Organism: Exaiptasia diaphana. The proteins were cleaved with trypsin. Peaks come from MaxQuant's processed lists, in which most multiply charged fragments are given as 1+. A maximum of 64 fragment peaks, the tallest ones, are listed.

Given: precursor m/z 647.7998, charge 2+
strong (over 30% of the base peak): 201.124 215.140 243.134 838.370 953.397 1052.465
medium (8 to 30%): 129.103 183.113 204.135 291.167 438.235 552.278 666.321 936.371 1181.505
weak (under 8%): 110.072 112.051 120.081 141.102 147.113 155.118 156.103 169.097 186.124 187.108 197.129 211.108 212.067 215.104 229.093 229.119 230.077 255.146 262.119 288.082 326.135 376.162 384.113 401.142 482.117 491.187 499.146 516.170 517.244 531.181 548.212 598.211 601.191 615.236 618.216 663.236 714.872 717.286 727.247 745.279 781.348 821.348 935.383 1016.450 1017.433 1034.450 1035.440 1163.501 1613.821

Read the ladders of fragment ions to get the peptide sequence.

The uncharged mass of the precursor at m/z 647.7998 (2+) is 1293.585 Da.

y ladder from the C-terminus, baseline water + proton = 19.018:
y1 147.113: +128.095 = K
y2 204.135: +57.022 = G
y3 291.167: +87.032 = S
y4 438.235: +147.068 = F
y5 552.278: +114.043 = N
y6 666.321: +114.043 = N
y7 781.348: +115.027 = D
y8 838.370: +57.022 = G
y9 953.397: +115.027 = D
y10 1052.465: +99.068 = V
y11 1181.505: +129.040 = E
The last y ion falls 113.09 short of MH+, which corresponds to L/I

The matching peptide is IEVDGDNNFSGK; 1293.584 Da is its calculated mass. Telling L from I takes more than these masses.

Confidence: 0.99
Annotation: 215.140: a2, 243.134: b2, 953.397: y9, 1052.465: y10, 838.370: y8, 201.124: EV-28 internal, 666.321: y6, 291.167: y3, 438.235: y4, 204.135: y2, 1181.505: y11, 129.103: y1-18, 552.278: y5, 936.371: y9-17, 781.348: y7, 935.383: y9-18, 1035.440: y10-17, 211.108: EV-18 internal, 147.113: y1, 187.108: y2-17, 186.124: y2-18, 230.077: DN internal, 229.093: NN internal, 229.119: EV internal, 821.348: y8-17, 120.081: imm. F, 376.162: NNF internal, 1034.450: y10-18, 215.104: VD internal, 1163.501: y11-18, 401.142: GDNN internal, 288.082: DGD internal, 262.119: NF internal, 491.187: DNNF internal